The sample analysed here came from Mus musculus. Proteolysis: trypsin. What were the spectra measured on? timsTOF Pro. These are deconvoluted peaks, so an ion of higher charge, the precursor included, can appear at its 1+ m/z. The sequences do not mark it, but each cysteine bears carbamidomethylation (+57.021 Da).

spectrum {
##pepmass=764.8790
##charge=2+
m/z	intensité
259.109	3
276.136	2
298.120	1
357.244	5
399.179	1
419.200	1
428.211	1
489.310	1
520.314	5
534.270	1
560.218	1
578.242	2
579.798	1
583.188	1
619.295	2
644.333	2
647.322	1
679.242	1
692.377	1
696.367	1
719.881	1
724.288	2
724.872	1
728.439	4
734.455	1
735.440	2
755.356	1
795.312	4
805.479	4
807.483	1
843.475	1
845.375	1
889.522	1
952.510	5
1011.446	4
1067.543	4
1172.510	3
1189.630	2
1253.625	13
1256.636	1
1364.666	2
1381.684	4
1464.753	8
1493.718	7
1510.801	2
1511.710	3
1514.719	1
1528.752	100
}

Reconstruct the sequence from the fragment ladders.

The uncharged mass of the precursor at m/z 764.8790 (2+) is 1527.743 Da.

y series, read from the C-terminus, starting from water plus a proton (19.018):
y ion 357.244: +338.226 = a stretch of undetermined residues
y ion 520.314: +163.070 = Y
y ion 734.455: +214.141 = a mass that would fit L/I + T
y ion 805.479: +71.024 = A
y ion 952.510: +147.031 = M(+15.99)
y ion 1067.543: +115.033 = D
y ion 1253.625: +186.082 = W
y ion 1381.684: +128.059 = Q
What is left from the last y ion to MH+: 147.07 = F

b-ion ladder, read starting at the N-terminus, from a single proton (1.007):
b2 276.136: +275.129 = a mass that would fit F + Q, or K + M(+15.99)
b ion 724.288: +448.152 = a stretch of undetermined residues
b ion 795.312: +71.024 = A
b ion 1172.510: +377.198 = a stretch of undetermined residues
Last b ion to MH+ minus water: 338.23 = a stretch of undetermined residues

Together the steps give FQWDM(ox)A<214.141>Y<338.226>, with each open stretch written as its mass.

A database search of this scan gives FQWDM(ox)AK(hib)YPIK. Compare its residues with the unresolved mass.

K(hib) weighs 214.132, for the gap of 214.141.
PIK weighs 338.232, for the gap of 338.226.
Peptide mass: 1527.743 Da (calculated).

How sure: good, 90%
Ions assigned: b2-NH3 = 259.109, b2 = 276.136, y3 = 357.244, y4 = 520.314, y8++ = 534.270, b4-NH3 = 560.218, b8-NH3++ = 578.242, b5 = 724.288, y5 = 734.455, b6 = 795.312, y6 = 805.479, y7 = 952.510, y8 = 1067.543, b8 = 1172.510, y9-CH4SO = 1189.630, y9 = 1253.625, y10-NH3 = 1364.666, y10 = 1381.684, p = 1528.752